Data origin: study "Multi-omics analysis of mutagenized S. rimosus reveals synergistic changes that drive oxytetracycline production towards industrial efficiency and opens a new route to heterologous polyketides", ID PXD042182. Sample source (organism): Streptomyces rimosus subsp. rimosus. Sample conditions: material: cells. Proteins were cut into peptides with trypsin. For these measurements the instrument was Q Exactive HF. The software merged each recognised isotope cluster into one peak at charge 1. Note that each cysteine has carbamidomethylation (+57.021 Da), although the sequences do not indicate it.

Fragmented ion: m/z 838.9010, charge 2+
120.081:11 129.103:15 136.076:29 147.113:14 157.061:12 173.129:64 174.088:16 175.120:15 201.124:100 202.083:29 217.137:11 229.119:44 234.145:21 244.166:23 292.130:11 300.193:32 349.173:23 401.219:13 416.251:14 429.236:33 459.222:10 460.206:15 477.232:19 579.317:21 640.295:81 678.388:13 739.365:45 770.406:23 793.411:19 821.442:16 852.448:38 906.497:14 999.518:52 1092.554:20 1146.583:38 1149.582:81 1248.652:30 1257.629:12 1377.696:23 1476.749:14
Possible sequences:
  NSGGSQFFLVYQDSK	very high, 99%
Elemental formula: C75H109N19O25
Precursor error: +1.9 ppm
Intensity explained: 43%
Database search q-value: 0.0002
From protein: Peptidyl-prolyl cis-trans isomerase (ppiB, A0ABY3ZAA7)
Position in protein: 210-224
Species: Streptomyces rimosus
Order not shown by the fragments: N1-S2, G3-Q6
Marked peaks:
- Imm-F, 120.081
- y1-H2O, 129.103
- Imm-Y, 136.076
- y1, 147.113
- a2, 174.088
- b2, 202.083
- y2, 234.145
- int. YQ, 292.130
- y3, 349.173
- y4-H2O, 459.222
- y4-NH3, 460.206
- y4, 477.232
- y5, 640.295
- y6, 739.365
- y7, 852.448
- y8, 999.518
- y9, 1146.583
- y10-NH3, 1257.629